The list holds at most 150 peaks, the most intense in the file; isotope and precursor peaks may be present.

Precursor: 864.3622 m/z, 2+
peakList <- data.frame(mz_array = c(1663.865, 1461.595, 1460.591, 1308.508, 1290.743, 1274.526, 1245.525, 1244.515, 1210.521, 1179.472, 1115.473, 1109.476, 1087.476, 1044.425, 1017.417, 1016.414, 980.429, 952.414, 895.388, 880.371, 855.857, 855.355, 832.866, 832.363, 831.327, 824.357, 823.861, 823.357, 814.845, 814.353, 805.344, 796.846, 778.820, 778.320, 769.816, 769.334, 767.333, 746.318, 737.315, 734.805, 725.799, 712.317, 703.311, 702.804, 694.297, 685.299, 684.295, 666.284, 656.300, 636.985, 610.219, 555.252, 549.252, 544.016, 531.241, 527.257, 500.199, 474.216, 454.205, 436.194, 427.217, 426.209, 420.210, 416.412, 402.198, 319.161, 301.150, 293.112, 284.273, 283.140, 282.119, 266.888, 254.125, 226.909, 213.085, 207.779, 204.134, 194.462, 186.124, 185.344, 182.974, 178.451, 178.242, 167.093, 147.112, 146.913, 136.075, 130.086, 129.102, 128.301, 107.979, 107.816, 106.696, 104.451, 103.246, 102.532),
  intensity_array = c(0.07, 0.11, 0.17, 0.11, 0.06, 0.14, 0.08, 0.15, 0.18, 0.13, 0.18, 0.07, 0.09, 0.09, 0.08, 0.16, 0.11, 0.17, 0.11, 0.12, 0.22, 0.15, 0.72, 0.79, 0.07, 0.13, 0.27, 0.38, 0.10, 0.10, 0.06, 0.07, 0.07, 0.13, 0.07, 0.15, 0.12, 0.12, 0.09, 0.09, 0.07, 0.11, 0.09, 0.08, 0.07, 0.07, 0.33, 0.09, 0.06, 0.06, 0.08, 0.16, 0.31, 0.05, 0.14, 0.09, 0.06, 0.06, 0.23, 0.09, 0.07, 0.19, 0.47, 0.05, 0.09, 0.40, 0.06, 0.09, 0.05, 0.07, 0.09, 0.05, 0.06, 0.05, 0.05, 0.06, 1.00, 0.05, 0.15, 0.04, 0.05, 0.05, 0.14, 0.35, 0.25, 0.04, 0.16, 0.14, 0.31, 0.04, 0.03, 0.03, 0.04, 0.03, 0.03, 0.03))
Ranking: none found

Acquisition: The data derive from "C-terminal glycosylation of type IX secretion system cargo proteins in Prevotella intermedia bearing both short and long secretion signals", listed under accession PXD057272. Sample origin: Prevotella intermedia ATCC 25611 = DSM 20706. Experimental condition: strain: ATCC 25611; medium: brain-heart infusion and tryptic soy broth with hemin, vitamin K and cysteine; time: 24 h growth. Proteins were subjected to digestion with trypsin. What were the spectra measured on? Orbitrap Fusion Lumos.